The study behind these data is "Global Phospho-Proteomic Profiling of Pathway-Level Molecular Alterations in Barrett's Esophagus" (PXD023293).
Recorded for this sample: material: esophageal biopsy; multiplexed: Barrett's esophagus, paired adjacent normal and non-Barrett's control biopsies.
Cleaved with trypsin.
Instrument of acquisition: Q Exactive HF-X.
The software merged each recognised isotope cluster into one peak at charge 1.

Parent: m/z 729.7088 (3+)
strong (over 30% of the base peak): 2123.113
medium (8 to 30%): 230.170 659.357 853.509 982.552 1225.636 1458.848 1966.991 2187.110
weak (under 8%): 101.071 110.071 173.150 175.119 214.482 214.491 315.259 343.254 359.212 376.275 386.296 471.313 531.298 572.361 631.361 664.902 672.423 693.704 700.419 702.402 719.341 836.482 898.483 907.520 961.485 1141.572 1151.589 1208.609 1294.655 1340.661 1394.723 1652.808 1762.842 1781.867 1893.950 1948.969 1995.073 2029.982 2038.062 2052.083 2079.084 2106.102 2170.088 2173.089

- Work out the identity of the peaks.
  101.071,immonium Q
175.119,y1
230.170,cleaved tag
315.259,a1
343.254,b1
471.313,b2
572.361,b3
672.423,a4
700.419,b4
836.482,y5-NH3
853.509,y5
898.483,b6-CH4SO
982.552,y6
1141.572,b8-CH4SO
1208.609,y8-NH3
1225.636,y8
1340.661,y9
1652.808,y12-CH4SO
2187.110,parent

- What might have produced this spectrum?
  1. [+229.1629]-LQTQM[+15.9949]DQDEGTK[+229.1629]YR (99%)